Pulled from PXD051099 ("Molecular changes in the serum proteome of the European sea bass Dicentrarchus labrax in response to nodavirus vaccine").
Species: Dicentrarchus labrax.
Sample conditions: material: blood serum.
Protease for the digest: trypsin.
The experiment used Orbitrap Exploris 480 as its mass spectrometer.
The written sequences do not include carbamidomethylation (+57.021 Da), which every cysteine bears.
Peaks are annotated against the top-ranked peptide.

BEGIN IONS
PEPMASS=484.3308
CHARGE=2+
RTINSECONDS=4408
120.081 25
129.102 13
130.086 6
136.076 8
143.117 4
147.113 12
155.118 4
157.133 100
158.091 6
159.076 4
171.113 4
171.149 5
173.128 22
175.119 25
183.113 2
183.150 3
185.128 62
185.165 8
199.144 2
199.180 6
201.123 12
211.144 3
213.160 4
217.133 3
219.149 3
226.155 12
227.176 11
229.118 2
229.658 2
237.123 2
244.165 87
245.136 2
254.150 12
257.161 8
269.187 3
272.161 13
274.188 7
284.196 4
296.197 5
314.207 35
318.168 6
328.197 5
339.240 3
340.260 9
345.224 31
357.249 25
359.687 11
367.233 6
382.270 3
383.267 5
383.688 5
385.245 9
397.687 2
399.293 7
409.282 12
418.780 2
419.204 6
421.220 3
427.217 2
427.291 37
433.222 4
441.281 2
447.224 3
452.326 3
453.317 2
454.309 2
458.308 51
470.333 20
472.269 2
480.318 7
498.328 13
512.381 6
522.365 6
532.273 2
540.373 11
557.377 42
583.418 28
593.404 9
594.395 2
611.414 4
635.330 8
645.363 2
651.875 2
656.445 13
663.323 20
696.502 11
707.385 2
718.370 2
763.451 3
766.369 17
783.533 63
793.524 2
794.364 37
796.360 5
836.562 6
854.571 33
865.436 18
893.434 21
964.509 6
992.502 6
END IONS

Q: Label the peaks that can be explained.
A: 129.10 y1-H2O+ | 130.09 y1-NH3+ | 147.11 y1+ | 159.08 b2+ | 244.17 a3+ | 254.15 b3-H2O+ | 272.16 b3+ | 284.20 int(GLL) | 339.24 y3-H2O+ | 340.26 int(LLL) | 357.25 y3+ | 367.23 b4-H2O+ | 385.25 b4+ | 452.33 y4-H2O+ | 470.33 y4+ | 480.32 b5-H2O+ | 498.33 b5+ | 583.42 y5+ | 593.40 b6-H2O+ | 611.41 b6+ | 696.50 y6+

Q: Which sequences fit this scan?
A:
- TGLLLLPLK (very likely)
- TGLLLLLPK (long shot)
Further peaks fit a co-eluting peptide: FDRPFMVVIAVR [z=3] - 175.12 y1+ | 274.19 y2+ | 345.22 y3+ | 419.20 b3+ | 458.31 y4+ | 557.38 y5+ | 656.45 y6+ | 663.32 b5+ | 794.36 b6+ | 893.43 b7+ | 992.50 b8+